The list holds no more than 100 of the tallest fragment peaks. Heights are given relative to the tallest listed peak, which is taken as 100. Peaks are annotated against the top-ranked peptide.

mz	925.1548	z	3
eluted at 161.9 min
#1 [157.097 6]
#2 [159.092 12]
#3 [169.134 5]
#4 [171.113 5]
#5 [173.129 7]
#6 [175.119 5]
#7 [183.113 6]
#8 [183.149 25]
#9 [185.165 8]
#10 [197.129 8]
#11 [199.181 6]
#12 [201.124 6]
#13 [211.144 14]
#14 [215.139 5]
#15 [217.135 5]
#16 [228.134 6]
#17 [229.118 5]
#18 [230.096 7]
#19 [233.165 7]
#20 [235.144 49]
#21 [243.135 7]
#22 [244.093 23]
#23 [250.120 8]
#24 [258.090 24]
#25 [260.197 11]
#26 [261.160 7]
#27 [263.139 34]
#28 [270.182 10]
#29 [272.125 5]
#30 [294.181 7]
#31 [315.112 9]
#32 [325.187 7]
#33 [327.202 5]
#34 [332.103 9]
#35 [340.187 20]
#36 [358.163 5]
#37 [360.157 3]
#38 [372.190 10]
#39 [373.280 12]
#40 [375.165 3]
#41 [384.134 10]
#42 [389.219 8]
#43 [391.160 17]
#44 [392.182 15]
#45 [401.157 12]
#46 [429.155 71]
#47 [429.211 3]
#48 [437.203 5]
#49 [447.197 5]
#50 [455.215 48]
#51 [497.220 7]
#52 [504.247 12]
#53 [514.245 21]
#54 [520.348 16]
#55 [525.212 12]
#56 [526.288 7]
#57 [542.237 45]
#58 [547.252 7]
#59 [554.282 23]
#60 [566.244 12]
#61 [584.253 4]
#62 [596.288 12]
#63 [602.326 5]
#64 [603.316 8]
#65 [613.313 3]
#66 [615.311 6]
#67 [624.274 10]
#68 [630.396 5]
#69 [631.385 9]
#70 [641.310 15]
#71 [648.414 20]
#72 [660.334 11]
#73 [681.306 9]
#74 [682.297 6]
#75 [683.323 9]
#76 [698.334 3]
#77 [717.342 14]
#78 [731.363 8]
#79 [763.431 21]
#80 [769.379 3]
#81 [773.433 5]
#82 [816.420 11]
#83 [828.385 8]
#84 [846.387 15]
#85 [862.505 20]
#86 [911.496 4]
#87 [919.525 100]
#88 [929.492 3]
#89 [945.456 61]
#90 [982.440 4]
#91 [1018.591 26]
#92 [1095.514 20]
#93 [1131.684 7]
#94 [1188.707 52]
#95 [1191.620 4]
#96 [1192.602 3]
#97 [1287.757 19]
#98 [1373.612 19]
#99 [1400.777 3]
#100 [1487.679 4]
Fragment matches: 260.197 is y2 +IK; 373.280 is y3 +L; 520.348 is y4 +F; 648.414 is y5 +Q; 763.431 is y6 +D; 862.505 is y7 +V; 919.525 is y8 +G; 1018.591 is y9 +V; 1131.684 is y10 +L; 1188.707 is y11 +G; 1287.757 is y12 +V; 263.139 is b2 +YV; 392.182 is b3 +E; 602.326 is b5 +PI; 731.363 is b6 +E; 846.387 is b7 +D; 945.456 is b8 +V; 1373.612 is b12; 631.385 is y5-NH3; 828.385 is b7-H2O; 235.144 is a2; 270.182 is int(IVG); 272.125 is int(GVD); 315.112 is int(PC(cam)G); 327.202 is int(NIV); 332.103 is int(C(cam)GN); 340.187 is int(EPI); 358.163 is int(IED); 389.219 is int(QFL); 391.160 is int(DQF); 429.155 is int(PC(cam)GN); 455.215 is int(PIED); 504.247 is int(DQFL); 542.237 is int(PC(cam)GNI); 554.282 is int(PIEDV); 641.310 is int(PC(cam)GNIV)
Peptide: YVEPIEDVPC(cam)GNIVGLVGVDQFLIK
Reliability: 0.99
PTMs: carbamidomethylation on C10; Formula: C127H201N29O38S; Precursor error: +0.6 ppm; Explained intensity: 62%; Bonds covered: 18 of 24

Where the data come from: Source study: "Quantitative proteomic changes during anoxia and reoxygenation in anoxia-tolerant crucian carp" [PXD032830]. Conditions of this sample: organism: Carassius carassius. Digestion enzyme: trypsin. Instrument: Q Exactive.